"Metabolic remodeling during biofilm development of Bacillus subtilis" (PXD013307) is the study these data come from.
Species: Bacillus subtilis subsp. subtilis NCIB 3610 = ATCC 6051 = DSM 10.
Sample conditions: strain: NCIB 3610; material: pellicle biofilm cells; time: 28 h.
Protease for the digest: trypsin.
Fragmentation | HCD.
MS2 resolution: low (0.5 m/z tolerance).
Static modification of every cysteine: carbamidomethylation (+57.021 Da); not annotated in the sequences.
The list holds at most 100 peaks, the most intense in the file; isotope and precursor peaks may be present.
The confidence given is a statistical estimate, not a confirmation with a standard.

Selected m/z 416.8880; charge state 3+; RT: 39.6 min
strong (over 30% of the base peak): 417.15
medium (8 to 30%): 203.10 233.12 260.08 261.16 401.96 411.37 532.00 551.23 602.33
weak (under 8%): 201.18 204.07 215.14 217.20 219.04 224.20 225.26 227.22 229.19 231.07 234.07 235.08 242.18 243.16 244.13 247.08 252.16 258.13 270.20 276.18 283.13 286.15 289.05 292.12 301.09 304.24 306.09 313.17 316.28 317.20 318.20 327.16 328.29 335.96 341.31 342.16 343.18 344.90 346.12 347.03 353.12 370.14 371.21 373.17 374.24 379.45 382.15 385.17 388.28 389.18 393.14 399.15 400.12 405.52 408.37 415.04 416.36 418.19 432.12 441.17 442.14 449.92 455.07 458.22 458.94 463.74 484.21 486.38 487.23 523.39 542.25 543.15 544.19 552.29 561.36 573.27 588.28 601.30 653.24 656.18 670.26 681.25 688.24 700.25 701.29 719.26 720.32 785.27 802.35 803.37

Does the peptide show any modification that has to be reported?
No, none to report.

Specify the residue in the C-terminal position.
Lysine [K].

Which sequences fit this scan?
WFLNHYQLK (secure)

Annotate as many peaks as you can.
260.08: y2, 276.18: y4++, 344.90: y5++, 388.28: y3, 401.96: y6++, 458.22: y7++, 532.00: y8++, 551.23: y4, 552.29: y4 M+1, 688.24: y5, 802.35: y6, 803.37: y6 M+1

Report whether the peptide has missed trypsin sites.
None present.

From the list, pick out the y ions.
y2, y3, y4, y5, y6, y7 and y8.

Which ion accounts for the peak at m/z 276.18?
Ion y4++ is the peak at m/z 276.18: the last 4 residues (YQLK), charge 2+.

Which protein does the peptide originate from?
UPF0302 protein YpiB (ypiB, P54390), residues 16 to 24.